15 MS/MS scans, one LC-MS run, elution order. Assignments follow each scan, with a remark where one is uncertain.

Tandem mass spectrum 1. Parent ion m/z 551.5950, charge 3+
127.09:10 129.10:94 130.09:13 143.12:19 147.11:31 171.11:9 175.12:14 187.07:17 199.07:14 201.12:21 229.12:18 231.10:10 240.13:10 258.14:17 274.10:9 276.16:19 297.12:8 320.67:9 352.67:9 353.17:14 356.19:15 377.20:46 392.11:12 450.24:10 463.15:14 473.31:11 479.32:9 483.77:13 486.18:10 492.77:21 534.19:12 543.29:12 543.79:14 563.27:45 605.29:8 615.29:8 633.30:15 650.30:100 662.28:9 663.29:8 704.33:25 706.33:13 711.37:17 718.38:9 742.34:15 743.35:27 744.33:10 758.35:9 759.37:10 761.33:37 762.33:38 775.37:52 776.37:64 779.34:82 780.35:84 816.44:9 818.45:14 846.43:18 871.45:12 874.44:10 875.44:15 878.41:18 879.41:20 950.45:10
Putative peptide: LKDM(ox)EAAVESGETEK (0.99)
Bonds covered: 9 of 14 | Protein match: Small ribosomal subunit protein uS2 (rpsB, A0A0A5M4J9)
Peak identities:
127.09 10 unknown
129.10 94 y1-H2O
130.09 13 y1-NH3
143.12 19 unknown
147.11 31 y1
171.11 9 unknown
175.12 14 unknown
187.07 17 unknown
199.07 14 unknown
201.12 21 unknown
229.12 18 unknown
231.10 10 unknown
240.13 10 unknown
258.14 17 y2-H2O
274.10 9 int(ESG)
276.16 19 y2
297.12 8 unknown
320.67 9 unknown
352.67 9 b6++
353.17 14 unknown
356.19 15 unknown
377.20 46 y3
392.11 12 int(DM(ox)E)
450.24 10 unknown
463.15 14 int(DM(ox)EA)
473.31 11 unknown
479.32 9 unknown
483.77 13 unknown
486.18 10 unknown
492.77 21 unknown
534.19 12 unknown
543.29 12 unknown
543.79 14 unknown
563.27 45 y5
605.29 8 a5
615.29 8 unknown
633.30 15 b5
650.30 100 y6
662.28 9 unknown
663.29 8 unknown
704.33 25 b6
706.33 13 unknown
711.37 17 b7-CH4SO
718.38 9 unknown
742.34 15 unknown
743.35 27 unknown
744.33 10 unknown
758.35 9 unknown
759.37 10 unknown
761.33 37 y7-H2O
762.33 38 unknown
775.37 52 b7
776.37 64 unknown
779.34 82 y7
780.35 84 unknown
816.44 9 unknown
818.45 14 unknown
846.43 18 unknown
871.45 12 unknown
874.44 10 b8
875.44 15 unknown
878.41 18 y8
879.41 20 y8 13C
950.45 10 unknown

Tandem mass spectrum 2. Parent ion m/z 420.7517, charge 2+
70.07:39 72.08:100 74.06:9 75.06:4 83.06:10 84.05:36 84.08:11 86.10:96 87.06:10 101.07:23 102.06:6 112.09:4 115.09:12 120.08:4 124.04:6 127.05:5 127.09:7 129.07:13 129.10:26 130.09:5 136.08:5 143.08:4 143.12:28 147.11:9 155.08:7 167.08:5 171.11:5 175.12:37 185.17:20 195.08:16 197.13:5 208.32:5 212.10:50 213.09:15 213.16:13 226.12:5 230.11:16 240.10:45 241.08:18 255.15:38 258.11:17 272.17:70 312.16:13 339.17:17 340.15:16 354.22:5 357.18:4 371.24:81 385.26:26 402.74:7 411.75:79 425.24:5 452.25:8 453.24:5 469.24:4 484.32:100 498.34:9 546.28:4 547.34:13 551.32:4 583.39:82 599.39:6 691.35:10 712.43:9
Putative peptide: QEVIVPR (0.99)
Bonds covered: 6 of 6
Peak identities:
70.07 39 Imm-P
72.08 100 Imm-V
74.06 9 unknown
75.06 4 unknown
83.06 10 unknown
84.05 36 Imm-E-H2O
84.08 11 unknown
86.10 96 Imm-L/I
87.06 10 unknown
101.07 23 a1
102.06 6 Imm-E
112.09 4 Imm-R-NH3
115.09 12 unknown
120.08 4 unknown
124.04 6 unknown
127.05 5 unknown
127.09 7 unknown
129.07 13 unknown
129.10 26 unknown
130.09 5 unknown
136.08 5 unknown
143.08 4 unknown
143.12 28 unknown
147.11 9 unknown
155.08 7 unknown
167.08 5 unknown
171.11 5 unknown
175.12 37 y1
185.17 20 int(VI-CO)
195.08 16 unknown
197.13 5 int(VP)
208.32 5 unknown
212.10 50 unknown
213.09 15 unknown
213.16 13 int(VI)
226.12 5 unknown
230.11 16 a2
240.10 45 b2-H2O
241.08 18 b2-NH3
255.15 38 y2-NH3
258.11 17 b2
272.17 70 y2
312.16 13 unknown
339.17 17 b3-H2O
340.15 16 b3-NH3
354.22 5 y3-NH3
357.18 4 b3
371.24 81 y3
385.26 26 unknown
402.74 7 unknown
411.75 79 precursor-H2O++
425.24 5 unknown
452.25 8 b4-H2O
453.24 5 unknown
469.24 4 unknown
484.32 100 y4
498.34 9 unknown
546.28 4 unknown
547.34 13 unknown
551.32 4 b5-H2O
583.39 82 y5
599.39 6 unknown
691.35 10 unknown
712.43 9 y6

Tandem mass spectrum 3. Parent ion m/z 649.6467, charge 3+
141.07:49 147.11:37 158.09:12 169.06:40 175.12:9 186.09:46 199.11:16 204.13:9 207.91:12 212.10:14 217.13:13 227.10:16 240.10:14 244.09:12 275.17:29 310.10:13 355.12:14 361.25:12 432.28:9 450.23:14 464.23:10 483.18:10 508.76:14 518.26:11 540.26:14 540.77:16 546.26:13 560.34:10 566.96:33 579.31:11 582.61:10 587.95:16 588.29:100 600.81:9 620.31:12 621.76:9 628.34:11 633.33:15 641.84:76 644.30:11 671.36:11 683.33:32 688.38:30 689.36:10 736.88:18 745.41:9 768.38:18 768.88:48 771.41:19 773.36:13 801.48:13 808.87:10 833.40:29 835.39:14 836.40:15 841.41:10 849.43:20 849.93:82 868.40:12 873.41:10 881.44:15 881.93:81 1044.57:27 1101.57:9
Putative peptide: ANPEYRHPFM(ox)VANEGAK (0.90)
Bonds covered: 7 of 16 | Protein match: ATP synthase gamma chain (atpG, A0A104Q6D9)
Peak identities:
141.07 49 unknown
147.11 37 y1
158.09 12 a2
169.06 40 b2-NH3
175.12 9 unknown
186.09 46 b2
199.11 16 unknown
204.13 9 unknown
207.91 12 unknown
212.10 14 unknown
217.13 13 unknown
227.10 16 unknown
240.10 14 unknown
244.09 12 unknown
275.17 29 y3
310.10 13 unknown
355.12 14 unknown
361.25 12 unknown
432.28 9 unknown
450.23 14 unknown
464.23 10 unknown
483.18 10 unknown
508.76 14 unknown
518.26 11 y5
540.26 14 y10++
540.77 16 unknown
546.26 13 unknown
560.34 10 unknown
566.96 33 unknown
579.31 11 unknown
582.61 10 unknown
587.95 16 y15+++
588.29 100 unknown
600.81 9 unknown
620.31 12 unknown
621.76 9 unknown
628.34 11 unknown
633.33 15 unknown
641.84 76 unknown
644.30 11 unknown
671.36 11 unknown
683.33 32 unknown
688.38 30 unknown
689.36 10 unknown
736.88 18 unknown
745.41 9 unknown
768.38 18 y13++
768.88 48 unknown
771.41 19 y8-CH4SO
773.36 13 unknown
801.48 13 unknown
808.87 10 unknown
833.40 29 unknown
835.39 14 y8
836.40 15 unknown
841.41 10 unknown
849.43 20 unknown
849.93 82 unknown
868.40 12 b7
873.41 10 unknown
881.44 15 unknown
881.93 81 unknown
1044.57 27 unknown
1101.57 9 unknown

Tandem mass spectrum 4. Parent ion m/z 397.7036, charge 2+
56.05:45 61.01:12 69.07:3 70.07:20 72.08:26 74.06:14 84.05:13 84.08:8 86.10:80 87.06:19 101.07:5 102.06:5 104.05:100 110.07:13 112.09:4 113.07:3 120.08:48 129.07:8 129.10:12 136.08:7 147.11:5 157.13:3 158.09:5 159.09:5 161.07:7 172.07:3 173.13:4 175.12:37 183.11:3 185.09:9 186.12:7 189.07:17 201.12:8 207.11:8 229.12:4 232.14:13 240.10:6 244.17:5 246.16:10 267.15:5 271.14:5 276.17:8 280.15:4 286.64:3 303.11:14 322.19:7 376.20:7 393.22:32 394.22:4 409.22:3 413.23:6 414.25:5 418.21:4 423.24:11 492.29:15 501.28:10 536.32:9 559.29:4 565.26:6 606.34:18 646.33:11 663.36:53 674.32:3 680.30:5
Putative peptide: MGNVFAR (0.99)
Bonds covered: 6 of 6
Peak identities:
56.05 45 unknown
61.01 12 unknown
69.07 3 unknown
70.07 20 unknown
72.08 26 Imm-V
74.06 14 unknown
84.05 13 unknown
84.08 8 unknown
86.10 80 unknown
87.06 19 Imm-N
101.07 5 unknown
102.06 5 unknown
104.05 100 Imm-M
110.07 13 unknown
112.09 4 Imm-R-NH3
113.07 3 unknown
120.08 48 Imm-F
129.07 8 unknown
129.10 12 unknown
136.08 7 unknown
147.11 5 unknown
157.13 3 unknown
158.09 5 y1-NH3
159.09 5 unknown
161.07 7 a2
172.07 3 int(GN)
173.13 4 unknown
175.12 37 y1
183.11 3 unknown
185.09 9 unknown
186.12 7 unknown
189.07 17 b2
201.12 8 unknown
207.11 8 unknown
229.12 4 unknown
232.14 13 unknown
240.10 6 unknown
244.17 5 unknown
246.16 10 y2
267.15 5 unknown
271.14 5 int(GNV)
276.17 8 unknown
280.15 4 unknown
286.64 3 unknown
303.11 14 b3
322.19 7 unknown
376.20 7 y3-NH3
393.22 32 y3
394.22 4 unknown
409.22 3 unknown
413.23 6 unknown
414.25 5 unknown
418.21 4 unknown
423.24 11 unknown
492.29 15 y4
501.28 10 unknown
536.32 9 unknown
559.29 4 unknown
565.26 6 unknown
606.34 18 y5
646.33 11 y6-NH3
663.36 53 y6
674.32 3 unknown
680.30 5 unknown

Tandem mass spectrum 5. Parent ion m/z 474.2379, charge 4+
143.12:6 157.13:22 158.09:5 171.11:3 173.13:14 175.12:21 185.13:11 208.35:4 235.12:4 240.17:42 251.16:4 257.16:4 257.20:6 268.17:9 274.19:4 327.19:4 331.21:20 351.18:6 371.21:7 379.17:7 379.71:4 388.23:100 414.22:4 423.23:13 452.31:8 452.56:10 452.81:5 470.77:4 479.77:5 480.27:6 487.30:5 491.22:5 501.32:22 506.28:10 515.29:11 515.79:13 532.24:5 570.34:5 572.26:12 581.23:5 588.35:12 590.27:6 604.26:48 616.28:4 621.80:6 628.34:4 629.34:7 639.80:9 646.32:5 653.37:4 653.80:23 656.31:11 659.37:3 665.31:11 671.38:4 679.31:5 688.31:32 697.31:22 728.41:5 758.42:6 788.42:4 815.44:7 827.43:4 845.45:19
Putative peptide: SGPHSDM(ox)PRPEVSLGGVR (0.99)
Bonds covered: 10 of 17 | Protein match: DNA-binding response regulator (basR_6, A0A081V8M4)
Peak identities:
143.12 6 int(LG-CO)
157.13 22 unknown
158.09 5 y1-NH3
171.11 3 int(LG)
173.13 14 unknown
175.12 21 y1
185.13 11 unknown
208.35 4 unknown
235.12 4 int(PH)
240.17 42 unknown
251.16 4 y5++
257.16 4 y2-NH3
257.20 6 unknown
268.17 9 unknown
274.19 4 y2
327.19 4 unknown
331.21 20 y3
351.18 6 a4
371.21 7 y4-NH3
379.17 7 b4
379.71 4 unknown
388.23 100 y4
414.22 4 unknown
423.23 13 unknown
452.31 8 unknown
452.56 10 unknown
452.81 5 unknown
470.77 4 unknown
479.77 5 unknown
480.27 6 unknown
487.30 5 unknown
491.22 5 b9++
501.32 22 y5
506.28 10 unknown
515.29 11 unknown
515.79 13 unknown
532.24 5 unknown
570.34 5 y6-H2O
572.26 12 unknown
581.23 5 b6
588.35 12 y6
590.27 6 unknown
604.26 48 b11++
616.28 4 unknown
621.80 6 unknown
628.34 4 unknown
629.34 7 unknown
639.80 9 unknown
646.32 5 unknown
653.37 4 unknown
653.80 23 b12++
656.31 11 unknown
659.37 3 unknown
665.31 11 unknown
671.38 4 unknown
679.31 5 unknown
688.31 32 b13-H2O++
697.31 22 b13++
728.41 5 unknown
758.42 6 unknown
788.42 4 unknown
815.44 7 unknown
827.43 4 unknown
845.45 19 unknown

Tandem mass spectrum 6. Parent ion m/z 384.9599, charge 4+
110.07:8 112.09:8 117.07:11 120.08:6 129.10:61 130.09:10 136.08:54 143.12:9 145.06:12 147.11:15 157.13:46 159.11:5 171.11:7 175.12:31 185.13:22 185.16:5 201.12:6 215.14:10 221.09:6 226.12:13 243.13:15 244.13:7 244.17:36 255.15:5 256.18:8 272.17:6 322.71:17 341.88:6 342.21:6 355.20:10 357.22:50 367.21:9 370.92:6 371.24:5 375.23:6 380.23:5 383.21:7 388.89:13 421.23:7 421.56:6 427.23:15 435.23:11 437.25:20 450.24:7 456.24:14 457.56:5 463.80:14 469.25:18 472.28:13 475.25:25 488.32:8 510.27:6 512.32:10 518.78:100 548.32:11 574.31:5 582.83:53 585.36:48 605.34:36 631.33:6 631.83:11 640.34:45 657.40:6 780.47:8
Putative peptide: IGSDKYNDRLSLR (0.99)
Bonds covered: 11 of 12
Peak identities:
110.07 8 unknown
112.09 8 Imm-R-NH3
117.07 11 int(GS-CO)
120.08 6 unknown
129.10 61 unknown
130.09 10 unknown
136.08 54 Imm-Y
143.12 9 a2
145.06 12 int(GS)
147.11 15 unknown
157.13 46 unknown
159.11 5 unknown
171.11 7 b2
175.12 31 y1
185.13 22 unknown
185.16 5 unknown
201.12 6 int(LS)
215.14 10 unknown
221.09 6 unknown
226.12 13 unknown
243.13 15 unknown
244.13 7 int(DK)
244.17 36 unknown
255.15 5 unknown
256.18 8 unknown
272.17 6 unknown
322.71 17 y5++
341.88 6 unknown
342.21 6 unknown
355.20 10 unknown
357.22 50 y3-H2O
367.21 9 unknown
370.92 6 unknown
371.24 5 unknown
375.23 6 y3
380.23 5 y6++
383.21 7 unknown
388.89 13 y9+++
421.23 7 unknown
421.56 6 unknown
427.23 15 y10+++
435.23 11 unknown
437.25 20 y7++
450.24 7 unknown
456.24 14 y11+++
457.56 5 unknown
463.80 14 unknown
469.25 18 unknown
472.28 13 unknown
475.25 25 y12+++
488.32 8 y4
510.27 6 y8-NH3++
512.32 10 unknown
518.78 100 y8++
548.32 11 unknown
574.31 5 y9-NH3++
582.83 53 y9++
585.36 48 unknown
605.34 36 unknown
631.33 6 unknown
631.83 11 y10-NH3++
640.34 45 y10++
657.40 6 unknown
780.47 8 unknown

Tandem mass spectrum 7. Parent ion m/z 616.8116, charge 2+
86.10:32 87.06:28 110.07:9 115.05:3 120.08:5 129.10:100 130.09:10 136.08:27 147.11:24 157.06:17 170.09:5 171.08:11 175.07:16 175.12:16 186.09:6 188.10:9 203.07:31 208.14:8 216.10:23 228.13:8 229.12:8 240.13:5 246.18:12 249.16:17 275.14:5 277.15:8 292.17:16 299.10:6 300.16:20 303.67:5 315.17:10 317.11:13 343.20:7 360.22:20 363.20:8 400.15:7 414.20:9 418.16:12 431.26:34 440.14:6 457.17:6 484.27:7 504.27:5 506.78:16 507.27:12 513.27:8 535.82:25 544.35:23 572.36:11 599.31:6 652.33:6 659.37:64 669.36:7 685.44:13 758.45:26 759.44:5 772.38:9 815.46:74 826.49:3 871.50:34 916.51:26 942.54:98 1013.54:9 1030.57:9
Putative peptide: SDNTGVDIANVK (0.99)
Bonds covered: 10 of 11
Peak identities:
86.10 32 Imm-L/I
87.06 28 Imm-N
110.07 9 unknown
115.05 3 unknown
120.08 5 unknown
129.10 100 y1-H2O
130.09 10 y1-NH3
136.08 27 unknown
147.11 24 y1
157.06 17 unknown
170.09 5 unknown
171.08 11 unknown
175.07 16 a2
175.12 16 unknown
186.09 6 int(AN)
188.10 9 int(NT-CO)
203.07 31 b2
208.14 8 unknown
216.10 23 int(NT)
228.13 8 unknown
229.12 8 int(DI)
240.13 5 unknown
246.18 12 y2
249.16 17 unknown
275.14 5 unknown
277.15 8 unknown
292.17 16 unknown
299.10 6 b3-H2O
300.16 20 int(DIA)
303.67 5 unknown
315.17 10 unknown
317.11 13 b3
343.20 7 y3-NH3
360.22 20 y3
363.20 8 unknown
400.15 7 b4-H2O
414.20 9 int(DIAN)
418.16 12 b4
431.26 34 y4
440.14 6 unknown
457.17 6 b5-H2O
484.27 7 unknown
504.27 5 unknown
506.78 16 y10-H2O++
507.27 12 y10-NH3++
513.27 8 unknown
535.82 25 unknown
544.35 23 y5
572.36 11 unknown
599.31 6 unknown
652.33 6 unknown
659.37 64 y6
669.36 7 unknown
685.44 13 unknown
758.45 26 y7
759.44 5 unknown
772.38 9 unknown
815.46 74 y8
826.49 3 unknown
871.50 34 unknown
916.51 26 y9
942.54 98 unknown
1013.54 9 unknown
1030.57 9 unknown
Another precursor seems to contribute: YKAGELAQVVR [z=2] - y1 = 175.12, b2 = 292.17, b3 = 363.20, y6 = 685.44, y8 = 871.50, y9 = 942.54

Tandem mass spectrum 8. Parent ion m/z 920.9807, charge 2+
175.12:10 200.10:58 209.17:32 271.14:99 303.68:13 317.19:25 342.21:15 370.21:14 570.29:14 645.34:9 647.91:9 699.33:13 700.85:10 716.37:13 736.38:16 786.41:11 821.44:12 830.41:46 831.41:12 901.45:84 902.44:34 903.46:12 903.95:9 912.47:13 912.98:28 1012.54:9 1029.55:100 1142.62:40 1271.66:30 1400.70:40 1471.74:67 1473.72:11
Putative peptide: AQAVAEEIKANAQAEAAR (0.99)
Bonds covered: 13 of 17
Peak identities:
175.12 10 y1
200.10 58 b2
209.17 32 unknown
271.14 99 b3
303.68 13 unknown
317.19 25 y3
342.21 15 a4
370.21 14 b4
570.29 14 b6
645.34 9 y6
647.91 9 unknown
699.33 13 b7
700.85 10 y13++
716.37 13 y7
736.38 16 y14++
786.41 11 unknown
821.44 12 y16++
830.41 46 y8
831.41 12 unknown
901.45 84 y9
902.44 34 unknown
903.46 12 unknown
903.95 9 unknown
912.47 13 precursor-NH3++
912.98 28 unknown
1012.54 9 unknown
1029.55 100 y10
1142.62 40 y11
1271.66 30 y12
1400.70 40 y13
1471.74 67 y14
1473.72 11 unknown

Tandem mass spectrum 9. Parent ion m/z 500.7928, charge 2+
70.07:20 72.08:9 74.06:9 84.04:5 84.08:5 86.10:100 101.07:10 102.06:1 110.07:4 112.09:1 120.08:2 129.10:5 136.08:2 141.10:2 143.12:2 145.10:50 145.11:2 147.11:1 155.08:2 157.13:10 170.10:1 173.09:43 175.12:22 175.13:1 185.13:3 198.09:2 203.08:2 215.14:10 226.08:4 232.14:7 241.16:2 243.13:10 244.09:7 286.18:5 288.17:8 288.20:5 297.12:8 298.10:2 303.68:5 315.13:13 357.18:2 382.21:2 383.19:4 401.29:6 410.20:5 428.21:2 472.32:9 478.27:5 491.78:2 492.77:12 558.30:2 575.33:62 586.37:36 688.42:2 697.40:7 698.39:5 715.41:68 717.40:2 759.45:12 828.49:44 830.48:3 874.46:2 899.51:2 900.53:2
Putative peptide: TAIENALLR (0.99)
Bonds covered: 7 of 8
Peak identities:
70.07 20 unknown
72.08 9 unknown
74.06 9 a1
84.04 5 Imm-E-H2O
84.08 5 unknown
86.10 100 Imm-L/I
101.07 10 unknown
102.06 1 Imm-E
110.07 4 unknown
112.09 1 Imm-R-NH3
120.08 2 unknown
129.10 5 unknown
136.08 2 unknown
141.10 2 unknown
143.12 2 unknown
145.10 50 a2
145.11 2 unknown
147.11 1 unknown
155.08 2 b2-H2O
157.13 10 int(AI-CO)
170.10 1 unknown
173.09 43 b2
175.12 22 y1
175.13 1 unknown
185.13 3 int(AI)
198.09 2 unknown
203.08 2 unknown
215.14 10 int(IE-CO)
226.08 4 int(EN-H2O)
232.14 7 unknown
241.16 2 unknown
243.13 10 int(IE)
244.09 7 int(EN)
286.18 5 b3
288.17 8 unknown
288.20 5 y2
297.12 8 int(ENA-H2O)
298.10 2 unknown
303.68 5 unknown
315.13 13 int(ENA)
357.18 2 int(IEN)
382.21 2 unknown
383.19 4 unknown
401.29 6 y3
410.20 5 unknown
428.21 2 int(AIEN)
472.32 9 y4
478.27 5 unknown
491.78 2 precursor-H2O++
492.77 12 unknown
558.30 2 unknown
575.33 62 unknown
586.37 36 y5
688.42 2 unknown
697.40 7 y6-H2O
698.39 5 y6-NH3
715.41 68 y6
717.40 2 unknown
759.45 12 unknown
828.49 44 y7
830.48 3 unknown
874.46 2 unknown
899.51 2 unknown
900.53 2 unknown

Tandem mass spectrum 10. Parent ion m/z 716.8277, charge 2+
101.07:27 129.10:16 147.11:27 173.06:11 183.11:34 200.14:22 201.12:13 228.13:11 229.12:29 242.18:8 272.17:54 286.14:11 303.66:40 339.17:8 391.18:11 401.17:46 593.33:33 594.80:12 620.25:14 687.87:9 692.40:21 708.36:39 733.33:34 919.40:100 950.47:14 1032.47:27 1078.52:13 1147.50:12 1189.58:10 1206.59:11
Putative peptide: GDLDLGELNDDEK (0.99)
Bonds covered: 8 of 12 | Protein match: Chaperone protein HtpG (htpG, A0AAW3MNB6)
Peak identities:
101.07 27 unknown
129.10 16 y1-H2O
147.11 27 y1
173.06 11 b2
183.11 34 unknown
200.14 22 int(LN-CO)
201.12 13 int(DL-CO)
228.13 11 int(LN)
229.12 29 int(DL)
242.18 8 unknown
272.17 54 unknown
286.14 11 b3
303.66 40 unknown
339.17 8 unknown
391.18 11 y3
401.17 46 b4
593.33 33 unknown
594.80 12 unknown
620.25 14 y5
687.87 9 unknown
692.40 21 unknown
708.36 39 unknown
733.33 34 y6
919.40 100 y8
950.47 14 unknown
1032.47 27 y9
1078.52 13 unknown
1147.50 12 y10
1189.58 10 unknown
1206.59 11 unknown

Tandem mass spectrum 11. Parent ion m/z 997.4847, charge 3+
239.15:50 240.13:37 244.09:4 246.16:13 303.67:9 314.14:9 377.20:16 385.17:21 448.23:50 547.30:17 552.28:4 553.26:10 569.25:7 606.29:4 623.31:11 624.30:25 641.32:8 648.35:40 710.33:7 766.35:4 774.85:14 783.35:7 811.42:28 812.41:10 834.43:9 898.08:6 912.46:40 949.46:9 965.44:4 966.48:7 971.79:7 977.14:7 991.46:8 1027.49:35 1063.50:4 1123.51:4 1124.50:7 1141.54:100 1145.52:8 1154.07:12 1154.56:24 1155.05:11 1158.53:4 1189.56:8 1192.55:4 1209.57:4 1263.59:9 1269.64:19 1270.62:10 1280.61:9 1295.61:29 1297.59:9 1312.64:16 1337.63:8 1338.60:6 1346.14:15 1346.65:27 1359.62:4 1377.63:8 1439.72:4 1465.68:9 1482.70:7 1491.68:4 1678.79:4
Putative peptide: QKPTDAPIDNEANNGLKNDNYTIAM(ox)AR (0.60)
Peak identities:
239.15 50 b2-H2O
240.13 37 b2-NH3
244.09 4 unknown
246.16 13 y2
303.67 9 unknown
314.14 9 int(PTD)
377.20 16 unknown
385.17 21 int(PTDA)
448.23 50 unknown
547.30 17 unknown
552.28 4 b5-H2O
553.26 10 b5-NH3
569.25 7 int(PIDNE)
606.29 4 unknown
623.31 11 b6-H2O
624.30 25 b6-NH3
641.32 8 b6
648.35 40 unknown
710.33 7 unknown
766.35 4 unknown
774.85 14 b15-NH3++
783.35 7 unknown
811.42 28 unknown
812.41 10 unknown
834.43 9 b8-NH3
898.08 6 unknown
912.46 40 unknown
949.46 9 b9-NH3
965.44 4 unknown
966.48 7 b9
971.79 7 unknown
977.14 7 unknown
991.46 8 precursor-H2O+++
1027.49 35 unknown
1063.50 4 b10-NH3
1123.51 4 unknown
1124.50 7 unknown
1141.54 100 unknown
1145.52 8 unknown
1154.07 12 unknown
1154.56 24 unknown
1155.05 11 unknown
1158.53 4 unknown
1189.56 8 unknown
1192.55 4 b11-NH3
1209.57 4 b11
1263.59 9 b12-NH3
1269.64 19 unknown
1270.62 10 unknown
1280.61 9 b12
1295.61 29 y11-NH3
1297.59 9 unknown
1312.64 16 y11
1337.63 8 unknown
1338.60 6 unknown
1346.14 15 unknown
1346.65 27 unknown
1359.62 4 unknown
1377.63 8 b13-NH3
1439.72 4 unknown
1465.68 9 y13-NH3
1482.70 7 unknown
1491.68 4 b14-NH3
1678.79 4 b16

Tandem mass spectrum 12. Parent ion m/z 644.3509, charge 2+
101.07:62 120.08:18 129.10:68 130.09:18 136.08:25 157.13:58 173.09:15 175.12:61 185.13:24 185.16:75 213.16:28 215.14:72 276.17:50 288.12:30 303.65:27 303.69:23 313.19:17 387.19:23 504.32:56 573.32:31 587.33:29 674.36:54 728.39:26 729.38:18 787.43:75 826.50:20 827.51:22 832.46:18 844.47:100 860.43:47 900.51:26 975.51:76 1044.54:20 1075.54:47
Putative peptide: ALQMGLTGPMLR (0.99)
Bonds covered: 6 of 11
Peak identities:
101.07 62 Imm-Q
120.08 18 unknown
129.10 68 unknown
130.09 18 unknown
136.08 25 unknown
157.13 58 a2
173.09 15 unknown
175.12 61 y1
185.13 24 b2
185.16 75 unknown
213.16 28 unknown
215.14 72 unknown
276.17 50 unknown
288.12 30 unknown
303.65 27 unknown
303.69 23 unknown
313.19 17 b3
387.19 23 unknown
504.32 56 unknown
573.32 31 y5
587.33 29 unknown
674.36 54 y6
728.39 26 unknown
729.38 18 unknown
787.43 75 unknown
826.50 20 unknown
827.51 22 unknown
832.46 18 unknown
844.47 100 y8
860.43 47 unknown
900.51 26 unknown
975.51 76 y9
1044.54 20 unknown
1075.54 47 unknown

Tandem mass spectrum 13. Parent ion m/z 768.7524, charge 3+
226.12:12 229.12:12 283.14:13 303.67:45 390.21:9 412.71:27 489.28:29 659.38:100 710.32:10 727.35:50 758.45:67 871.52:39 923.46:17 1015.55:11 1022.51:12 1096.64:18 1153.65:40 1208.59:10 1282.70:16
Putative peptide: QHGISGFPVVEGPQLVGIVTNR (0.90)
Bonds covered: 11 of 21
Peak identities:
226.12 12 int(PQ)
229.12 12 int(VE)
283.14 13 int(GPQ)
303.67 45 unknown
390.21 9 y3
412.71 27 b8++
489.28 29 y4
659.38 100 y6
710.32 10 b7-NH3
727.35 50 b7
758.45 67 y7
871.52 39 y8
923.46 17 b9
1015.55 11 unknown
1022.51 12 unknown
1096.64 18 y10
1153.65 40 y11
1208.59 10 b12
1282.70 16 y12

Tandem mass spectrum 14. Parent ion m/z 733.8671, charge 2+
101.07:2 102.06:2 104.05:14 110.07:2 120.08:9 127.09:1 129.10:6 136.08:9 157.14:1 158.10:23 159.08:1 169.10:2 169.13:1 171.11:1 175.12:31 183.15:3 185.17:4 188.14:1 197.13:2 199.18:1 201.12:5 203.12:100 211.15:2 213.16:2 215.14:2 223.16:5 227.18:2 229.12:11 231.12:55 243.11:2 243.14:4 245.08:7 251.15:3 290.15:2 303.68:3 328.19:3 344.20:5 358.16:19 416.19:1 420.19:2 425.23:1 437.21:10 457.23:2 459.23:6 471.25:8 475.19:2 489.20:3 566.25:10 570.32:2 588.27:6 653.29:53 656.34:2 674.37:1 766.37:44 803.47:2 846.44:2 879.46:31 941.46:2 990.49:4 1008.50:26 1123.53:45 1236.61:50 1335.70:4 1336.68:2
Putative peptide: MVLDELISEFDR (0.99)
Bonds covered: 10 of 11
Peak identities:
101.07 2 unknown
102.06 2 Imm-E
104.05 14 Imm-M
110.07 2 unknown
120.08 9 Imm-F
127.09 1 unknown
129.10 6 unknown
136.08 9 unknown
157.14 1 unknown
158.10 23 unknown
159.08 1 unknown
169.10 2 unknown
169.13 1 unknown
171.11 1 unknown
175.12 31 y1
183.15 3 unknown
185.17 4 int(VL-CO)
188.14 1 unknown
197.13 2 unknown
199.18 1 int(LI-CO)
201.12 5 int(IS)
203.12 100 a2
211.15 2 unknown
213.16 2 int(VL)
215.14 2 int(EL-CO)
223.16 5 unknown
227.18 2 int(LI)
229.12 11 int(LD)
231.12 55 b2
243.11 2 unknown
243.14 4 int(EL)
245.08 7 int(DE)
251.15 3 unknown
290.15 2 y2
303.68 3 unknown
328.19 3 int(VLD)
344.20 5 b3
358.16 19 int(LDE)
416.19 1 unknown
420.19 2 y3-NH3
425.23 1 unknown
437.21 10 y3
457.23 2 int(VLDE)
459.23 6 b4
471.25 8 int(LDEL)
475.19 2 unknown
489.20 3 unknown
566.25 10 y4
570.32 2 unknown
588.27 6 b5
653.29 53 y5
656.34 2 unknown
674.37 1 unknown
766.37 44 y6
803.47 2 unknown
846.44 2 unknown
879.46 31 y7
941.46 2 unknown
990.49 4 y8-H2O
1008.50 26 y8
1123.53 45 y9
1236.61 50 y10
1335.70 4 unknown
1336.68 2 unknown

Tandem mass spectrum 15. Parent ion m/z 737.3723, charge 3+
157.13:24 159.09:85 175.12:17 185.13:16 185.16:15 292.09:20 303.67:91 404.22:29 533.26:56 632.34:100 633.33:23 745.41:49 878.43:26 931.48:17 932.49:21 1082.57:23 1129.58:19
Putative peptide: AIYATAFEVDPTWLVEAASR (0.90)
Bonds covered: 7 of 19
Peak identities:
157.13 24 a2
159.09 85 Imm-W
175.12 17 y1
185.13 16 b2
185.16 15 unknown
292.09 20 unknown
303.67 91 unknown
404.22 29 y4
533.26 56 y5
632.34 100 y6
633.33 23 unknown
745.41 49 y7
878.43 26 unknown
931.48 17 unknown
932.49 21 unknown
1082.57 23 unknown
1129.58 19 y10

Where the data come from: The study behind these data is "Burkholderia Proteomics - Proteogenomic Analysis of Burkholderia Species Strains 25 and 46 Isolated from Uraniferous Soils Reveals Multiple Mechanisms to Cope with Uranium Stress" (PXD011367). Organism: Burkholderia sp. H5.7(2011). Experimental condition: strain: SRS-46; genome: SAMN08567954; material: cells; treatment: untreated (no uranium); dose: 0 µM uranium; time: 1 day; medium: 4 M medium with 0.04% yeast extract. Enzyme used for proteolysis: trypsin. Tandem mass spectra were obtained on Q Exactive.